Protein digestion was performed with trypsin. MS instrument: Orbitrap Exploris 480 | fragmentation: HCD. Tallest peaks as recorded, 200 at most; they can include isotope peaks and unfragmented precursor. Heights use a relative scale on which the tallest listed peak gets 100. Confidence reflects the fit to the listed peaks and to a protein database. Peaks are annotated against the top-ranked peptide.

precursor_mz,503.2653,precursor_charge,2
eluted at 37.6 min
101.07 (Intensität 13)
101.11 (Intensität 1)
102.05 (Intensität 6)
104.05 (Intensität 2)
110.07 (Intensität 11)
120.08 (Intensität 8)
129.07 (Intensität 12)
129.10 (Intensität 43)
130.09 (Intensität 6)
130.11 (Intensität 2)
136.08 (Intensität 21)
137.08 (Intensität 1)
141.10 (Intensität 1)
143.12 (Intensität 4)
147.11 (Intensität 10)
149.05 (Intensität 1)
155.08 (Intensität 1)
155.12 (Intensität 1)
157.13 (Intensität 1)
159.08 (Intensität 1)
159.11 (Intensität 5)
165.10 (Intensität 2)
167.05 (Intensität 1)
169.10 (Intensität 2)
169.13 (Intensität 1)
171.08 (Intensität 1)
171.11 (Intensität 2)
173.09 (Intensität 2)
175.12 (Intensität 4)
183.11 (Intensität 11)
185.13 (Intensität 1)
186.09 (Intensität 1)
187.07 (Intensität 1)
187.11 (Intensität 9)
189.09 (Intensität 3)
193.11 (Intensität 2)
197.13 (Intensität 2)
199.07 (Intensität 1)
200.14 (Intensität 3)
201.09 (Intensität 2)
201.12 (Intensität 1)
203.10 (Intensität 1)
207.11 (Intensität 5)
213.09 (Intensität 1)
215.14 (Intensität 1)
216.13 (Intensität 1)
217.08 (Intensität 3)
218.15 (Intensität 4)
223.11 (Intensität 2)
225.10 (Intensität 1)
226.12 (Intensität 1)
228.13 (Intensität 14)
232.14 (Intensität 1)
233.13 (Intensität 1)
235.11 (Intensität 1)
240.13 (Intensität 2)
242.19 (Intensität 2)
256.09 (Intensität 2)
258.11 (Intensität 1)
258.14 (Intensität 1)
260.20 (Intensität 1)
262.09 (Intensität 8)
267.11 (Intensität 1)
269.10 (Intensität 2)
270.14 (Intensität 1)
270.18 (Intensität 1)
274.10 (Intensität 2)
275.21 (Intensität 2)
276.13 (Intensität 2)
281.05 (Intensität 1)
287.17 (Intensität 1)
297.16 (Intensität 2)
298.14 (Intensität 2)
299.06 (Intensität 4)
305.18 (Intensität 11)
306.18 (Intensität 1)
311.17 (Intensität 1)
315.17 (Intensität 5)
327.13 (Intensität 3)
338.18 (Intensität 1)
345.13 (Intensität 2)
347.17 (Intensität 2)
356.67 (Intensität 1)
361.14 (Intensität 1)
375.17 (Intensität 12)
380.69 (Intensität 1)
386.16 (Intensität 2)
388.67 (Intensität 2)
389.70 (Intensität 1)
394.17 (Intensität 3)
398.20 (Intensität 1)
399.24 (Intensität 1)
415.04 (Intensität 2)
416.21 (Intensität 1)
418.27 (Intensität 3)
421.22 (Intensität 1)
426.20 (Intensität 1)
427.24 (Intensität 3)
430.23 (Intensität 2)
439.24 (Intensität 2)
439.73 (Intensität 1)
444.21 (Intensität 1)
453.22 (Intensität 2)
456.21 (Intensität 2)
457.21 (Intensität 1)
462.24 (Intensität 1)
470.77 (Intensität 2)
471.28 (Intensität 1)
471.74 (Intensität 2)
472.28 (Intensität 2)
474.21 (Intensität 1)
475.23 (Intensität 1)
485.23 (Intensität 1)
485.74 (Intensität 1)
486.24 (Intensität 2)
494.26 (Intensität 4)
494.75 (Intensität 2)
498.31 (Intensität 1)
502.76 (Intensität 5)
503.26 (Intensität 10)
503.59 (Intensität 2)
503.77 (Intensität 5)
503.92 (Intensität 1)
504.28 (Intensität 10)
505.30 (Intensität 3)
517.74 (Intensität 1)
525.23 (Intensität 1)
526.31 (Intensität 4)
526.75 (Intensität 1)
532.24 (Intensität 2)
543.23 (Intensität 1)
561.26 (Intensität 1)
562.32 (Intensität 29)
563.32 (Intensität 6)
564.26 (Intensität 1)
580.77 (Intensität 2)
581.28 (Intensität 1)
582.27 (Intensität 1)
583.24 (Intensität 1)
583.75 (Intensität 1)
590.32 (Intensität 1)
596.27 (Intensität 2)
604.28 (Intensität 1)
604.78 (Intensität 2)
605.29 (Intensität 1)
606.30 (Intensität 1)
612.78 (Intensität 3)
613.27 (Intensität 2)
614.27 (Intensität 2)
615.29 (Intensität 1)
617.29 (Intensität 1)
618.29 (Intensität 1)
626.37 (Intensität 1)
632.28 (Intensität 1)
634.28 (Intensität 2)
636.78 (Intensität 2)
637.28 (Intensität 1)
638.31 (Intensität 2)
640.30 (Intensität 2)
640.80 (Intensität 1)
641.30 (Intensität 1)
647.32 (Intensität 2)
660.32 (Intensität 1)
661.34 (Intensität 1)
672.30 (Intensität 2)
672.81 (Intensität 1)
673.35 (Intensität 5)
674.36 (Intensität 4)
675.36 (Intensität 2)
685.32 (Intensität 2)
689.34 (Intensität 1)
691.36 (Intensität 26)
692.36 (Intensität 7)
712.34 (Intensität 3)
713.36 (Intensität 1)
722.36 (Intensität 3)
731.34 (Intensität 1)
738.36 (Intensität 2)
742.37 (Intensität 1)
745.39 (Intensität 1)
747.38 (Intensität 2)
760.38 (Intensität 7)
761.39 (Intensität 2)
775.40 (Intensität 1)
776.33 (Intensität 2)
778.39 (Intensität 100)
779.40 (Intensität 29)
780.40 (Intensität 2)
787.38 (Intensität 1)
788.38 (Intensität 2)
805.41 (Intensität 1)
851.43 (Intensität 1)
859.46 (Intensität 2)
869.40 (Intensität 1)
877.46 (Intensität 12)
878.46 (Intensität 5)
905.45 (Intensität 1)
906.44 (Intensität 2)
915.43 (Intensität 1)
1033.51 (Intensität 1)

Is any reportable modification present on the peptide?
No, there is none to report.

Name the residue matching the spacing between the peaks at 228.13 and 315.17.
The two peaks differ by 87.04; this matches serine (S), residue mass 87.03.

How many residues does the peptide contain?
It has 11 residues.

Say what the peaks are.
- 147.11: y1
- 218.15: y2
- 305.18: y3
- 418.27: y4
- 505.30: y5
- 562.32: y6
- 691.36: y7
- 778.39: y8
- 389.70: y8++
- 877.46: y9
- 439.24: y9++
- 129.07: b2
- 228.13: b3
- 315.17: b4
- 444.21: b5
- 788.38: b9
- 129.10: y1-H2O
- 130.09: y1-NH3
- 201.12: y2-NH3
- 287.17: y3-H2O
- 673.35: y7-H2O
- 760.38: y8-H2O
- 380.69: y8-H2O++
- 859.46: y9-H2O
- 430.23: y9-H2O++
- 297.16: b4-H2O
- 426.20: b5-H2O
- 101.07: a2
- 200.14: a3
- 494.26: parent-H2O++
- 494.75: parent-NH3++
- 503.26: parent++
- 143.12: internal AV-CO
- 159.08: internal SA
- 159.11: internal VS-CO
- 169.10: internal VS-H2O
- 171.11: internal AV
- 187.07: internal EG
- 187.11: internal VS
- 189.09: internal SE-CO
- 199.07: internal SE-H2O
- 217.08: internal SE
- 240.13: internal AVS-H2O
- 256.09: internal SEG-H2O
- 258.14: internal AVS
- 274.10: internal SEG
- 361.14: internal SEGS
- 101.11: immonium K
- 102.05: immonium E
- 130.11: y1-H2O isotope
- 306.18: y3 isotope
- 503.77: parent++ isotope
- 563.32: y6 isotope
- 674.36: y7-H2O isotope
- 675.36: y7-H2O 2nd isotope
- 692.36: y7 isotope
- 761.39: y8-H2O isotope
- 779.40: y8 isotope
- 780.40: y8 2nd isotope
- 878.46: y9 isotope

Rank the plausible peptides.
GAVSEGSLSAK (confident, 99%)

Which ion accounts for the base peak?
Ion y8 is the peak at m/z 778.39: the last 8 residues (SEGSLSAK), charge 1+.

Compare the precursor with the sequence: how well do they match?
Referenced to the computed m/z of 503.2642, the error is +2.2 ppm.

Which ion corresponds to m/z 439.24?
Identity of m/z 439.24: y9++ - the last 9 residues (VSEGSLSAK), charge 2+.